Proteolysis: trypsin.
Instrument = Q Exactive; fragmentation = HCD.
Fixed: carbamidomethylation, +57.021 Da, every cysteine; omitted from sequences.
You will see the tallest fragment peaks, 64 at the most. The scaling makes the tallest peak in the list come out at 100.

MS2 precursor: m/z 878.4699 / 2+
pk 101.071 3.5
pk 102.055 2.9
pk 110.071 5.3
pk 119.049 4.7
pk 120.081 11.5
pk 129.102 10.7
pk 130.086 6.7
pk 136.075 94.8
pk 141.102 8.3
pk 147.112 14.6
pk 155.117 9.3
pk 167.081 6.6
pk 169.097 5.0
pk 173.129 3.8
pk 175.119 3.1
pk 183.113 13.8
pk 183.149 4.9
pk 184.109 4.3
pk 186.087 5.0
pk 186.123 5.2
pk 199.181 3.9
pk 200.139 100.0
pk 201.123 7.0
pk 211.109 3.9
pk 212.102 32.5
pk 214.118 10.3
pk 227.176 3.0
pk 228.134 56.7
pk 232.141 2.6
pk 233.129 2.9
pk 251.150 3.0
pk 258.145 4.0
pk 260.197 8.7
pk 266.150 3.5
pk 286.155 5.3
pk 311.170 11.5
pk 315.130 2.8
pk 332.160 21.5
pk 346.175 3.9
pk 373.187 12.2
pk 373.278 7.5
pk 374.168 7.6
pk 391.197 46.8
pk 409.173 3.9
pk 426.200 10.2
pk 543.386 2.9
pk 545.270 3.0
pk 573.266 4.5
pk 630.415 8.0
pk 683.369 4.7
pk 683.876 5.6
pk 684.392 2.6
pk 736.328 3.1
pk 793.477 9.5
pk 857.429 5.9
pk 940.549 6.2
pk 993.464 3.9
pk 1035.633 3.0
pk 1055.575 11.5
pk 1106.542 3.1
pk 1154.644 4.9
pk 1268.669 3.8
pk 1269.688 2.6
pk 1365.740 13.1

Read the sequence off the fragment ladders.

Since the precursor at m/z 878.4699 has charge 2+, its neutral mass is 1754.925 Da.

In the y series, reading runs from the C-terminus and begins at water plus a proton (19.018):
y1 147.112: +128.094 = K
y2 260.197: +113.085 = L/I
y3 373.278: +113.081 = L/I
y5 543.386: +170.108 = a gap consistent with A + V, or G + L/I
y6 630.415: +87.029 = S
y7 793.477: +163.062 = Y
y8 940.549: +147.072 = F
y9 1055.575: +115.026 = D
y10 1154.644: +99.069 = V
y12 1365.740: +211.096 = a gap consistent with N + P
End of the y ladder to MH+: 390.19 = residues left unassigned

Beginning at a proton (1.007), read the b ions from the N-terminus:
b2 228.134: +227.127 = a gap consistent with A + R, or L/I + N, or Q + V
b3 391.197: +163.063 = Y

Putting the steps together: <227.127>Y<211.096>VDFYS<170.108>LLK. This is not a full sequence. L stands for leucine or isoleucine, which have the same mass.

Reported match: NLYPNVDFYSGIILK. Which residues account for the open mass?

The gap of 227.127 is NL, calculated 227.127.
The gap of 211.096 is PN, calculated 211.096.
The gap of 170.108 is GI, calculated 170.106.
Peptide mass: 1754.924 Da (calculated).

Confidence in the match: confident, 99%
Matched peaks:
120.081 → imm(F)
129.102 → y(1)-H2O
130.086 → y(1)-NH3
136.075 → imm(Y)
147.112 → y(1)
184.109 → int PN-CO
186.123 → int NV-CO
199.181 → int II-CO
200.139 → a(2)
211.109 → b(2)-NH3
212.102 → int PN
214.118 → int NV
227.176 → int II
228.134 → b(2)
258.145 → int SGI
260.197 → y(2)
311.170 → int PNV
373.187 → b(3)-H2O
373.278 → y(3)
374.168 → b(3)-NH3
391.197 → b(3)
426.200 → int PNVD
543.386 → y(5)
573.266 → int PNVDF
630.415 → y(6)
683.369 → y(12)^2
683.876 → y(12)^2 M+1
736.328 → int PNVDFY
793.477 → y(7)
940.549 → y(8)
1055.575 → y(9)
1154.644 → y(10)
1365.740 → y(12)